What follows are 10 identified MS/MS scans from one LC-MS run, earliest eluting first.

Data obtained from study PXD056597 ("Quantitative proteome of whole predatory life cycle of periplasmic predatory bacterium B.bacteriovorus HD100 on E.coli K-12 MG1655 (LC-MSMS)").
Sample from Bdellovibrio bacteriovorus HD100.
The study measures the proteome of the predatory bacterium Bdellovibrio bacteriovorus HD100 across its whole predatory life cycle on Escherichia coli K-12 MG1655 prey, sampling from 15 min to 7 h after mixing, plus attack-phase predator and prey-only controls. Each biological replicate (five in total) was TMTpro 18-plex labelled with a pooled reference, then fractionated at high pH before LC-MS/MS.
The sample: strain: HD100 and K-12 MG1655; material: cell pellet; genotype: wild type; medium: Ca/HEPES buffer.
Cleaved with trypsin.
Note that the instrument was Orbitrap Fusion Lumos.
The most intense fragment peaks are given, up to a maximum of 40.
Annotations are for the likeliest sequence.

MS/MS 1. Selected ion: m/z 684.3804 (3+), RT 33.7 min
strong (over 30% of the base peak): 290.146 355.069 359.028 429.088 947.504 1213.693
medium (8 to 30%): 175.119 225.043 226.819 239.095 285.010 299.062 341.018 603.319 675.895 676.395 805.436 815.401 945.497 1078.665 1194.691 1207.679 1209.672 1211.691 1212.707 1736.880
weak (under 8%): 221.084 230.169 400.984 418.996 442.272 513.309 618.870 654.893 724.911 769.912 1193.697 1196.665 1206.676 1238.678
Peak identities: 603.32 y6+ | 815.40 y8+ | 175.12 y1+ | 805.44 y12++ | 618.87 b5++ | 513.31 b2+ | 769.91 y11++ | 442.27 b1+ | 724.91 b7++
Call: [TMTpro]-HAYQK[TMTpro]PDGSVGQR (0.90)
Modified residues: a TMTpro tag on the N-terminus and a TMTpro tag on K5 | Molecular formula: C77[13C]14H145N23[15N]4O26 | Precursor mass error: -0.6 ppm | Intensity explained: 13% | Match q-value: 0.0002 | Measured neutral mass: 2050.119 Da | Residues the ladder does not order: Y3-K5, P6-D7, G8-Q12

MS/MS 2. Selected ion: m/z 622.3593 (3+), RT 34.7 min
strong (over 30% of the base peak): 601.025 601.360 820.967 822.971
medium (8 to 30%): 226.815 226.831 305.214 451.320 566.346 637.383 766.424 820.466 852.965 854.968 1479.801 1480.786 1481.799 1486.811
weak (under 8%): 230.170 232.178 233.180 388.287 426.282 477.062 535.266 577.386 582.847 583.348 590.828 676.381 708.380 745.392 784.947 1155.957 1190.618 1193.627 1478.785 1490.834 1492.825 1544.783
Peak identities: 601.36 parent-CH4SO+++ isotope | 601.03 parent-CH4SO+++ | 451.32 y1+ | 305.21 cleaved tag | 766.42 y4+ | 566.35 y2+ | 637.38 y3+ | 426.28 b3++
Call: [TMTpro]-K[TMTpro]GGM[Oxidation]TEADK[TMTpro] (0.90)
Modified residues: a TMTpro tag on the N-terminus, a TMTpro tag on K1, oxidation on M4 and a TMTpro tag on K9 | Molecular formula: C61[13C]21H140N14[15N]6O25S | Precursor mass error: +0.8 ppm | Intensity explained: 39% | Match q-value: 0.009 | Measured neutral mass: 1864.056 Da | Residues the ladder does not order: K1-G3, M4-T5

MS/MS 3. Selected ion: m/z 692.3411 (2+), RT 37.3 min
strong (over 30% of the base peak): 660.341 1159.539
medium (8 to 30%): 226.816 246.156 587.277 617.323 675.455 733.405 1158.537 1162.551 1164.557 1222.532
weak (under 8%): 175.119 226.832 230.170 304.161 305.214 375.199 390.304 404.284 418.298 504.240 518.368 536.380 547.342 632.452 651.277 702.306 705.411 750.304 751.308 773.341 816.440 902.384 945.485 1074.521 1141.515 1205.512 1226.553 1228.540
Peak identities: 660.34 parent-CH4SO++ | 587.28 y5-CH4SO+ | 733.41 b4+ | 246.16 y2+ | 175.12 y1+ | 418.30 b1+ | 547.34 b2+ | 773.34 y7-CH4SO+ | 1074.52 b7-CH4SO+ | 305.21 cleaved tag | 902.38 y8-CH4SO+ | 651.28 y5+ | 390.30 a1+ | 705.41 a4+ | 375.20 y3+ | 945.49 b6-CH4SO+ | 816.44 b5-CH4SO+ | 504.24 y4+ | 702.31 y6-CH4SO+
Call: [TMTpro]-IEADM[Oxidation]EEAR (0.90)
Modified residues: a TMTpro tag on the N-terminus and oxidation on M5 | Molecular formula: C50[13C]7H95N13[15N]2O22S | Precursor mass error: +0.3 ppm | Intensity explained: 53% | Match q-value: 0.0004 | Measured neutral mass: 1382.668 Da | Residues the ladder does not order: A3-D4

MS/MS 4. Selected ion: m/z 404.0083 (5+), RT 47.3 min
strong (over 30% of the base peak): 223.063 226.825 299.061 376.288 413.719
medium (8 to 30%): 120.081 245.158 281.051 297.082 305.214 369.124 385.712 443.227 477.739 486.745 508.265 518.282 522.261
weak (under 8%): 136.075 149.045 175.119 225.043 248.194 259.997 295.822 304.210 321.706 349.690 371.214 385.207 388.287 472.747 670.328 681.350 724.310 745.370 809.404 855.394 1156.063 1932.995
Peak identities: 413.72 y7++ | 443.23 b5++ | 120.08 immonium F | 305.21 cleaved tag | 486.75 b6++ | 477.74 b6-H2O++ | 518.28 y4-NH3+ | 522.26 b7++ | 385.71 b4++ | 136.08 immonium Y | 295.82 b5+++ | 681.35 y5-NH3+ | 175.12 y1+ | 809.40 y7-NH3+ | 371.21 y3-NH3+ | 385.21 y6++ | 349.69 y5++
Call: [TMTpro]-RHGDDSAFGAYFGRR (0.99)
Modified residues: a TMTpro tag on the N-terminus | Molecular formula: C82[13C]7H131N27[15N]2O25 | Precursor mass error: +0.2 ppm | Intensity explained: 35% | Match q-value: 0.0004 | Measured neutral mass: 2015.005 Da | Residues the ladder does not order: R1-D4, Y11-R14

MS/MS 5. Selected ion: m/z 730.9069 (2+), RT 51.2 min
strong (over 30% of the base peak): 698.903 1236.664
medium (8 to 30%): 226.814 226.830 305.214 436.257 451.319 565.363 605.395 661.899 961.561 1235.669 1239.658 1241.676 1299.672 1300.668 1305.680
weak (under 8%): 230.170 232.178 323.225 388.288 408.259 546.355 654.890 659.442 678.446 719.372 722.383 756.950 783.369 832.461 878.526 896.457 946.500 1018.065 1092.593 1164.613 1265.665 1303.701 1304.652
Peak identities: 305.21 cleaved tag | 451.32 y1+ | 436.26 b1+ | 961.56 y6-CH4SO+ | 565.36 y2+ | 946.50 b6-CH4SO+ | 678.45 y3+ | 719.37 b4-CH4SO+ | 878.53 y5+ | 783.37 b4+ | 896.46 b5+ | 408.26 a1+
Call: [TMTpro]-MM[Oxidation]AEINK[TMTpro] (0.85)
Modified residues: a TMTpro tag on the N-terminus, oxidation on M2 and a TMTpro tag on K7 | Molecular formula: C50[13C]14H111N11[15N]4O18S2 | Precursor mass error: -2.2 ppm | Intensity explained: 21% | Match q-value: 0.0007 | Measured neutral mass: 1459.799 Da | Residues the ladder does not order: A3-E4

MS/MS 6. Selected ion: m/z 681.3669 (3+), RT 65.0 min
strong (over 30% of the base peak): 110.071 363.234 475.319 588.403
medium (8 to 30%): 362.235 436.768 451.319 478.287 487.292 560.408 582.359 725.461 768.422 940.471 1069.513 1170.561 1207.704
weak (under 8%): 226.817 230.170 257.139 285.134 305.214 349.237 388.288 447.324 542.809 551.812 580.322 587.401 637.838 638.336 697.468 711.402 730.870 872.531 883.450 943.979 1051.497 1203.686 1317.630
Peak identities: 588.40 b3+ | 363.23 b4++ | 110.07 immonium H | 475.32 b2+ | 451.32 y1+ | 582.36 y2+ | 768.42 y4+ | 725.46 b4+ | 940.47 y6+ | 1170.56 y8+ | 487.29 b6++ | 436.77 b5++ | 478.29 b6-H2O++ | 362.24 b1+ | 1069.51 y7+ | 560.41 a3+ | 447.32 a2+ | 305.21 cleaved tag | 697.47 a4+ | 883.45 y5+ | 711.40 y3+ | 285.13 int(HF) | 551.81 b7++ | 638.34 b9++ isotope | 637.84 b9++ | 1317.63 y9+ | 730.87 b11++ | 542.81 b7-H2O++ | 257.14 int(HF-CO) | 872.53 b5+ | 580.32 b8++ | 1051.50 y7-H2O+
Call: [TMTpro]-GIIHFTEGDGEMK[TMTpro] (0.99)
Modified residues: a TMTpro tag on the N-terminus and a TMTpro tag on K13 | Molecular formula: C78[13C]14H146N18[15N]4O27S | Precursor mass error: -0.5 ppm | Intensity explained: 93% | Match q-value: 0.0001 | Measured neutral mass: 2041.079 Da | Residues the ladder does not order: none

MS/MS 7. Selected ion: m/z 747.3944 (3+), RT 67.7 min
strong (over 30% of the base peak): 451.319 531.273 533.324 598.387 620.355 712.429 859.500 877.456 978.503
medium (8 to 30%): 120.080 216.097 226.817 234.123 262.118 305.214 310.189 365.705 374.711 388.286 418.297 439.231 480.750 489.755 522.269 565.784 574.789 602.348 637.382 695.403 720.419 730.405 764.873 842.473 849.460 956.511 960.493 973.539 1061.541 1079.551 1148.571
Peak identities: 451.32 y1+ | 598.39 y2+ | 877.46 b5+ | 712.43 y3+ | 533.32 b2+ | 978.50 b6+ | 620.36 b3+ | 859.50 y4+ | 418.30 b1+ | 960.49 b6-H2O+ | 695.40 y3-NH3+ | 1079.55 b7+ | 973.54 y5+ | 1061.54 b7-H2O+ | 120.08 immonium F | 305.21 cleaved tag | 234.12 int(NF-CO) | 262.12 int(NF) | 1148.57 b8-H2O+ | 216.10 int(SQ) | 849.46 a5+ | 602.35 b3-H2O+ | 956.51 y5-NH3+ | 730.41 b4-H2O+ | 842.47 y4-NH3+
Call: [TMTpro]-LDSQETTSTNFNFK[TMTpro] (0.99)
Modified residues: a TMTpro tag on the N-terminus and a TMTpro tag on K14 | Molecular formula: C86[13C]14H156N20[15N]4O33 | Precursor mass error: -0.2 ppm | Intensity explained: 74% | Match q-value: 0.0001 | Measured neutral mass: 2239.161 Da | Residues the ladder does not order: Q4-E5, S8-T9

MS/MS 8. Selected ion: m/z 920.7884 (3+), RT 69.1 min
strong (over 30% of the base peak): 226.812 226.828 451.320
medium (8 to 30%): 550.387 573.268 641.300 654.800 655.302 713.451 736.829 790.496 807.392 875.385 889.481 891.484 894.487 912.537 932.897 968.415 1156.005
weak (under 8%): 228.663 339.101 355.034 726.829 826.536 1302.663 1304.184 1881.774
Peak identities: 451.32 y1+ | 713.45 y3+ | 655.30 b9++ isotope | 573.27 b8++ | 654.80 b9++ | 550.39 y2+ | 807.39 b4+ | 875.39 b12++ | 826.54 y4+
Call: [TMTpro]-NWSDHSGGYYYDNALYVK[TMTpro] (0.90)
Modified residues: a TMTpro tag on the N-terminus and a TMTpro tag on K18 | Molecular formula: C115[13C]14H180N26[15N]4O37 | Precursor mass error: -1.6 ppm | Intensity explained: 36% | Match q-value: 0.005 | Measured neutral mass: 2759.343 Da | Residues the ladder does not order: N1-D4, H5-G8, Y10-D12, N13-A14

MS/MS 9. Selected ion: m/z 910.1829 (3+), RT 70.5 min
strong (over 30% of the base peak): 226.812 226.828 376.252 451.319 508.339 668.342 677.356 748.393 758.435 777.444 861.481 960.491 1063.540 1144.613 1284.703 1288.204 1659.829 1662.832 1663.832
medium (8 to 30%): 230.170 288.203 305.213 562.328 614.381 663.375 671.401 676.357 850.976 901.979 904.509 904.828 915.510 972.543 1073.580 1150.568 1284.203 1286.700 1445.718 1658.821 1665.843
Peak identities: 451.32 y1+ | 777.44 b8++ | 1286.70 y8-H2O+ | 850.98 b9++ | 305.21 cleaved tag | 614.38 y2+ | 915.51 y5+ | 904.51 parent-NH3+++ | 663.38 b3+
Call: [TMTpro]-RSDK[TMTpro]ESLEFLETAYK[TMTpro] (0.90)
Modified residues: a TMTpro tag on the N-terminus, a TMTpro tag on K4 and a TMTpro tag on K15 | Molecular formula: C104[13C]21H201N23[15N]6O37 | Precursor mass error: +0.1 ppm | Intensity explained: 17% | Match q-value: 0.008 | Measured neutral mass: 2727.527 Da | Residues the ladder does not order: R1-D3, K4-E8, E11-A13
Looks chimeric with: [TMTpro]-AWDAISDSYGK[TMTpro]/2 at m/z 910.99, with 508.34 y2+ | 562.33 b2+ | 671.40 y3+ | 677.36 b3+ | 748.39 b4+ | 758.44 y4+ | 861.48 b5+ | 960.49 y6+ | 1063.54 b7+ | 1073.58 y7+ | 1144.61 y8+ | 1150.57 b8+ | 1445.72 y10+

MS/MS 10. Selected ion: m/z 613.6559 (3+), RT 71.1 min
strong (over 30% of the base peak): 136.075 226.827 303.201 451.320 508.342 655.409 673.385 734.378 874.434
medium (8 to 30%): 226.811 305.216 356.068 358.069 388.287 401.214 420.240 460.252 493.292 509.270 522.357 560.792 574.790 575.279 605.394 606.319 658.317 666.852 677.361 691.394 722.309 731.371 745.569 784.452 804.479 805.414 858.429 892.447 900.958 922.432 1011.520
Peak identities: 508.34 y2+ | 451.32 y1+ | 136.08 immonium Y | 655.41 y3+ | 874.43 b6-H2O+ | 734.38 b4+ | 892.45 b6+ | 805.41 b5+ | 606.32 b2+ | 677.36 b3+ | 305.22 cleaved tag | 784.45 y4+
Call: [TMTpro]-WDAGASYEFGK[TMTpro] (0.98)
Modified residues: a TMTpro tag on the N-terminus and a TMTpro tag on K11 | Molecular formula: C73[13C]14H125N15[15N]4O24 | Precursor mass error: -2.0 ppm | Intensity explained: 45% | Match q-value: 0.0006 | Measured neutral mass: 1837.946 Da | Residues the ladder does not order: W1-D2